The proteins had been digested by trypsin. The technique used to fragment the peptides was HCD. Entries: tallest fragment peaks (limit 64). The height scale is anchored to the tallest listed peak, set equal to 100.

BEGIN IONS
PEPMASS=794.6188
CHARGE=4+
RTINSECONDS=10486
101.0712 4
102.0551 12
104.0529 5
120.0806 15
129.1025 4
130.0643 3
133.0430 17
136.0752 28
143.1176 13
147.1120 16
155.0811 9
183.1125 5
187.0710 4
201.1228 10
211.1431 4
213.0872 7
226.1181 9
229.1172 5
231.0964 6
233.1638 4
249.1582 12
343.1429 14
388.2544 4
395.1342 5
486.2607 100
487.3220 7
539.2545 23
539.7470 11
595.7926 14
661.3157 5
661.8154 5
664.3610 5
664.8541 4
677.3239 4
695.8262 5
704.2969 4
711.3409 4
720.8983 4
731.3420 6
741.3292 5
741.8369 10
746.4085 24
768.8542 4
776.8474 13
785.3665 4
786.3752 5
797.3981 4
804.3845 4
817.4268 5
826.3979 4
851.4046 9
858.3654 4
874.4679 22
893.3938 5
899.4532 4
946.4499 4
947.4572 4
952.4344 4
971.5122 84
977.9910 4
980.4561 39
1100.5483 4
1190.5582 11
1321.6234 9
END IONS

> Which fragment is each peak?
147.11 [y1], 388.25 [y4], 487.32 [y5], 746.41 [y8], 874.47 [y10], 971.51 [y11], 486.26 [y11++], 1100.55 [y12], 851.40 [b7], 980.46 [b8], 539.25 [b9++], 595.79 [b10++], 1321.62 [b11], 661.32 [b11++], 741.33 [b12++], 776.85 [b13++], 129.10 [y1-H2O], 249.16 [a2], 155.08 [internal PG], 183.11 [internal VT-H2O], 201.12 [internal VT], 211.14 [internal PL], 213.09 [internal TE-H2O], 226.12 [internal PGA], 231.10 [internal TE], 395.13 [internal C(+57.02)AY], 102.06 [imm. E], 104.05 [imm. M], 133.04 [imm. C(cam)], 136.08 [imm. Y], 661.82 [b11++ iso1], 741.84 [b12++ iso1]

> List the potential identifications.
YLGRMTEEPLMC(+57.02)AYC(+57.02)VTEPGAGSDVAGIK (99%)